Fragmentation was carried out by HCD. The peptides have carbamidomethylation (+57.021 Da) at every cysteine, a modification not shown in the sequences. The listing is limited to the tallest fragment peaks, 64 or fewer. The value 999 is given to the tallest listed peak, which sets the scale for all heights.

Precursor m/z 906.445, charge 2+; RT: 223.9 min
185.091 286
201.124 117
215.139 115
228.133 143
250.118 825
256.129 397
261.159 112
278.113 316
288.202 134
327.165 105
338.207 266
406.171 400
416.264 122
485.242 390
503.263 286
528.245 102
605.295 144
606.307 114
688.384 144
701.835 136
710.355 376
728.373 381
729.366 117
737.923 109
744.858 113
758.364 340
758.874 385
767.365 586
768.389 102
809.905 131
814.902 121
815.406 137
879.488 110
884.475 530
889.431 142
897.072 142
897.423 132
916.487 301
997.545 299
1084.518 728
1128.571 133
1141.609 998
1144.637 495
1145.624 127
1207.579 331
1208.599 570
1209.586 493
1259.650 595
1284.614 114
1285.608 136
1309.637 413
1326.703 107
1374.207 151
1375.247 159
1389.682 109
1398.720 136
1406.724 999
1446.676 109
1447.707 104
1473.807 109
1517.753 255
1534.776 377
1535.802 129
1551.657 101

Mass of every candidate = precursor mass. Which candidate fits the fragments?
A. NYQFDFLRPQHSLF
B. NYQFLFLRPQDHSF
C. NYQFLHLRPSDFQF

Option: A; peptide: NYQFDFLRPQHSLF. Per candidate, the matched b and y ions number 14 for A, 5 for B and 5 for C.

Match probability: 99%
Marked peaks: int. SL = 201.124, a2 = 250.118, y2-H2O = 261.159, b2 = 278.113, b3 = 406.171, y4-H2O = 485.242, y4 = 503.263, y6-H2O = 710.355, y6 = 728.373, b12-H2O 2+ = 758.364, b12 2+ = 767.365, b13-H2O 2+ = 814.902, b13-NH3 2+ = 815.406, y7 = 884.475, y8 = 997.545, b8 = 1084.518, y9 = 1144.637, y10 = 1259.650, b10 = 1309.637, y11-NH3 = 1389.682, y11 = 1406.724, b11 = 1446.676, y12-NH3 = 1517.753, y12 = 1534.776